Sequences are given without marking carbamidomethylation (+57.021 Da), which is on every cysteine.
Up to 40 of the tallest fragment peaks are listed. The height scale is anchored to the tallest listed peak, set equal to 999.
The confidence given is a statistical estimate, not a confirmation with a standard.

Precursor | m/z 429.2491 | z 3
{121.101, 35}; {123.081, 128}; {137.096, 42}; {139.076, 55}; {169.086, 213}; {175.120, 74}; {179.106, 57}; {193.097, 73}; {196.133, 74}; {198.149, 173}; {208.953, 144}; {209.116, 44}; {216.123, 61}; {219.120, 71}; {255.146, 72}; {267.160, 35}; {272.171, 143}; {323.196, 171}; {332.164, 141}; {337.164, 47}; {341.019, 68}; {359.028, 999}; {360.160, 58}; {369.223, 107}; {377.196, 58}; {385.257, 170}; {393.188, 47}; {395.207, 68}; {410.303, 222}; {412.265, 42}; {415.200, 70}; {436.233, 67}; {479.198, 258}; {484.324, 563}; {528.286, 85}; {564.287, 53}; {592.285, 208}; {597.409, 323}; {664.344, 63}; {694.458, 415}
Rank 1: M[Oxidation]AIM[Oxidation]LPLVIPR - 0.99
PTMs: oxidation on M1 and oxidation on M4
Elemental formula: C58H104N14O14S2
Theoretical neutral mass: 1284.7298 Da
Precursor mass error: -3.4 ppm
From protein: Phospholipid/glycerol acyltransferase domain-containing protein (CHLRE_05g248150v5, A0A2K3DS05)
Organism: Chlamydomonas reinhardtii
Precursor neutral mass: 1284.725 Da
Peak assignments:
175.120,y1
255.146,y2-NH3
272.171,y2
332.164,b3
385.257,y3
415.200,b4-CH4SO
479.198,b4
484.324,y4
528.286,b5-CH4SO
564.287,a5
592.285,b5
597.409,y5
694.458,y6

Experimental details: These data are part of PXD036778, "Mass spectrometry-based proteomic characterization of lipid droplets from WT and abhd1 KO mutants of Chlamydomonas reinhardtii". Material from Chlamydomonas reinhardtii was analysed. Recorded for this sample: material: isolated lipid droplets; treatment: nitrogen starvation; genotype: abhd1-2 knockout. Enzyme: trypsin. Mass spectrometer used: Q Exactive HF.